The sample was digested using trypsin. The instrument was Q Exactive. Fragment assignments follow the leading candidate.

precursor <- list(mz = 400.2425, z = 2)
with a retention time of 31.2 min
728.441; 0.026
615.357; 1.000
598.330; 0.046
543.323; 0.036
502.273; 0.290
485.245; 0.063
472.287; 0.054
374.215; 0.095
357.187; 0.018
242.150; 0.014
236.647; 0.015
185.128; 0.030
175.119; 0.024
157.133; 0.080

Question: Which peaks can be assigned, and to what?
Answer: a2+ 157.13 | y1+ 175.12 | b2+ 185.13 | internal LQ 242.15 | y3-NH3+ 357.19 | y3+ 374.22 | y4-NH3+ 485.25 | y4+ 502.27 | y5-NH3+ 598.33 | y5+ 615.36 | y6+ 728.44

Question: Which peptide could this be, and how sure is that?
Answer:
* AILQQAR	0.99

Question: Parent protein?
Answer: Collagen alpha-1(V) chain (COL5A1, P20908), residues 548 to 554; the same sequence is also encoded elsewhere (other genes: 2).

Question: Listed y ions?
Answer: y1, y3, y4, y5 and y6.